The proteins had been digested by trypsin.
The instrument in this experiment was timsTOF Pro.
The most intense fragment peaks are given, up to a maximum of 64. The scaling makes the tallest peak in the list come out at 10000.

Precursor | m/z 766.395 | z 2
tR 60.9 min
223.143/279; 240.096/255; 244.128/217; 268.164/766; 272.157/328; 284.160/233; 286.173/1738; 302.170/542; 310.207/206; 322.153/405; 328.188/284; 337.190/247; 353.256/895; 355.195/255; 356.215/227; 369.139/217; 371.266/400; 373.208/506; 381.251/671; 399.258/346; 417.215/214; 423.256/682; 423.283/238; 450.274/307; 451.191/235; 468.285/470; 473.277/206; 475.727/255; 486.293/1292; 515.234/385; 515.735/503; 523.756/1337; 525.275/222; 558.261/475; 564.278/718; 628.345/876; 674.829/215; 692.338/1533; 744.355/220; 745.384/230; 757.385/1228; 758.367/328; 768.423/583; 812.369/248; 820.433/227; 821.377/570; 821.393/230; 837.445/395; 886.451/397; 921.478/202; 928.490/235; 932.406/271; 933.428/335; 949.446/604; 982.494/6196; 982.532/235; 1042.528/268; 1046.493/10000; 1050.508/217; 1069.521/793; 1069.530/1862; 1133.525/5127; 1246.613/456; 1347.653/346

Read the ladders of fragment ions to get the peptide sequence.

The uncharged mass of the precursor at m/z 766.395 (2+) is 1530.775 Da.

y series, reading in from the C-terminus, initial value water plus a proton (19.018):
y2 322.153: +303.135 = a gap that fits M(+15.99) + R (order open)
y3 451.191: +129.038 = E
y4 564.278: +113.087 = L/I
y5 692.338: +128.060 = Q
y6 821.377: +129.039 = E
y7 949.446: +128.069 = Q
y8 1046.493: +97.047 = P
y9 1133.525: +87.032 = S
y10 1246.613: +113.088 = L/I
y11 1347.653: +101.040 = T
Interval from the last y ion to the full peptide (MH+): 184.13 = a gap that fits A + L/I (order open)

b-ion series, N-terminus onward, starting at 1.007 (a proton):
b ion 286.173: +285.166 = a gap that fits V + W (order open)
b ion 399.258: +113.085 = L/I
b ion 486.293: +87.035 = S

Putting the steps together: (184.13 Da)TLSPQEQLE(303.135 Da). This is not a full sequence. Mass does not tell L from I, so L stands for either.

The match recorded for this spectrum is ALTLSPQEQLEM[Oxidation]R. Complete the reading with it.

184.13: AL, 184.121 by calculation
303.135: M[Oxidation]R, 303.137 by calculation
Peptide mass: 1530.771 Da (calculated).

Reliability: firm, 99%
Peak identities:
| m/z | ion |
|---|---|
| 268.16 | b3-H2O |
| 284.16 | TLS-H2O internal |
| 286.17 | b3 |
| 302.17 | TLS internal |
| 322.15 | y2 |
| 371.27 | a4 |
| 381.25 | b4-H2O |
| 399.26 | b4 |
| 451.19 | y3 |
| 468.29 | b5-H2O |
| 486.29 | b5 |
| 515.23 | y8-NH3 2+ |
| 523.76 | y8 2+ |
| 558.26 | y9-H2O 2+ |
| 564.28 | y4 |
| 692.34 | y5 |
| 757.39 | prec-H2O 2+ |
| 821.38 | y6 |
| 932.41 | y7-NH3 |
| 949.45 | y7 |
| 982.49 | y8-CH4SO |
| 1046.49 | y8 |
| 1069.52 | y9-CH4SO |
| 1133.53 | y9 |
| 1246.61 | y10 |
| 1347.65 | y11 |